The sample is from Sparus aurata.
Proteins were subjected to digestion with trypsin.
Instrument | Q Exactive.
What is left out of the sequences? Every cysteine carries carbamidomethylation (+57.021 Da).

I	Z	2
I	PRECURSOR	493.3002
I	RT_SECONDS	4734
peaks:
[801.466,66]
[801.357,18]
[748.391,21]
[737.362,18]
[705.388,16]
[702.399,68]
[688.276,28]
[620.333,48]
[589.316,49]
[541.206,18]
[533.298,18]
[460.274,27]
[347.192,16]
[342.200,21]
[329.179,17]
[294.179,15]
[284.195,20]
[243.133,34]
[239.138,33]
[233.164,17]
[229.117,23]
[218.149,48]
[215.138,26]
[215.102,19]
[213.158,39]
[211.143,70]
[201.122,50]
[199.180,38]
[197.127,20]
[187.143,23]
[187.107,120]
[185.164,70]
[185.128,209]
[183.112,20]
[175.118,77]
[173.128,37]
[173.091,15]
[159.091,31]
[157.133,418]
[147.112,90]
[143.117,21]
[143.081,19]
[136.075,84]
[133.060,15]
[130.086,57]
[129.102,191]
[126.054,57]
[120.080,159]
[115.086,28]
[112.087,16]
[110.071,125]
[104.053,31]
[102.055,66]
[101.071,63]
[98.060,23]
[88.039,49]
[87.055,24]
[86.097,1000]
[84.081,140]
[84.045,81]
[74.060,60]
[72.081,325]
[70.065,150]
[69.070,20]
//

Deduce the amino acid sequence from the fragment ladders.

Precursor m/z 493.3002, charge 2+, neutral mass 984.586 Da.

The y ions, taken from the C-terminus, build up from water plus a proton (19.018):
y1 147.112: +128.094 = K
y2 218.149: +71.037 = A
y3 347.192: +129.043 = E
y4 460.274: +113.082 = L/I
y5 589.316: +129.042 = E
y6 702.399: +113.083 = L/I
y7 801.466: +99.067 = V
Subtracting the last y ion from MH+: 184.13 = tentatively A + L/I, order unknown

b series, read from the N-terminus, starting from a proton (1.007):
b2 185.128: +184.121 = tentatively A + L/I, order unknown
b3 284.195: +99.067 = V

Putting the steps together: {184.121}VLELEAK. This is not a full sequence. Mass does not tell L from I, so L stands for either.

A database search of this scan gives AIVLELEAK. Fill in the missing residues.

- AI: calculated 184.121, observed 184.121
Calculated mass 984.586 Da; observed 984.586 Da.

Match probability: 99%
Ion assignments:
72.081,imm V
84.045,imm E-H2O
84.081,imm K-NH3
86.097,imm L/I
102.055,imm E
129.102,y1-H2O
130.086,y1-NH3
147.112,y1
157.133,a2
185.128,b2
185.164,int(IV-CO)
201.122,y2-NH3
213.158,int(IV)
215.138,int(LE-CO)
218.149,y2
243.133,int(LE)
284.195,b3
329.179,y3-H2O
342.200,int(VLE)
347.192,y3
460.274,y4
589.316,y5
702.399,y6
801.466,y7